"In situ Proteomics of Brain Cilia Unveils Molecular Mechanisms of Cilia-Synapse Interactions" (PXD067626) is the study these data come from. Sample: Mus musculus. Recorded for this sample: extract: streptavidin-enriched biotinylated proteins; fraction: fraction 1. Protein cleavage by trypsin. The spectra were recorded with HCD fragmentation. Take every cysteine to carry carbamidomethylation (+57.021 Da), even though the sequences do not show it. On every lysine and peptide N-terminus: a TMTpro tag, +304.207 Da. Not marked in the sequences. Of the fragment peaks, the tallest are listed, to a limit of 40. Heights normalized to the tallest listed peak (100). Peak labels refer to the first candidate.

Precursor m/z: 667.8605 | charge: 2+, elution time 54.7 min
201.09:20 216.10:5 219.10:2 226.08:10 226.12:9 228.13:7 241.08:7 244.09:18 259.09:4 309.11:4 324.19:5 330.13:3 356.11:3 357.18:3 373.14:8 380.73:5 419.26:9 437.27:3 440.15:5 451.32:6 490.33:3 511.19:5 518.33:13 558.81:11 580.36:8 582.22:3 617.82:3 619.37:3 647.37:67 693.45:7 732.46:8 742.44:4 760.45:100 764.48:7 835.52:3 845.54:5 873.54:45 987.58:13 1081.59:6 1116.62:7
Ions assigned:
y2+: 219.10
b1+: 419.26
b2+: 518.33
b3+: 647.37
b4+: 760.45
b5+: 873.54
b6+: 987.58
b7+: 1116.62
y2-H2O+: 201.09
y3-H2O+: 330.13
b4-H2O+: 742.44
a2+: 490.33
a3+: 619.37
a4+: 732.46
a5+: 845.54
internal NE-CO: 216.10
internal NE-H2O: 226.08
internal IN: 228.13
internal EE-H2O: 241.08
internal NE: 244.09
internal EE: 259.09
internal INE: 357.18
internal NEE: 373.14
Candidate: NVELINEEA (confidence 0.99)
Modified residues: only the fixed ones; Precursor error: +1.1 ppm; Matched intensity: 80%; Backbone bonds with an ion: 7 of 8; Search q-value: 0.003; Protein match: Importin subunit alpha-7 (Kpna6, O35345); Protein positions: 52-60; Species: Mus musculus; Observed mass: 1333.706 Da; Specificity: one end was not made by the enzyme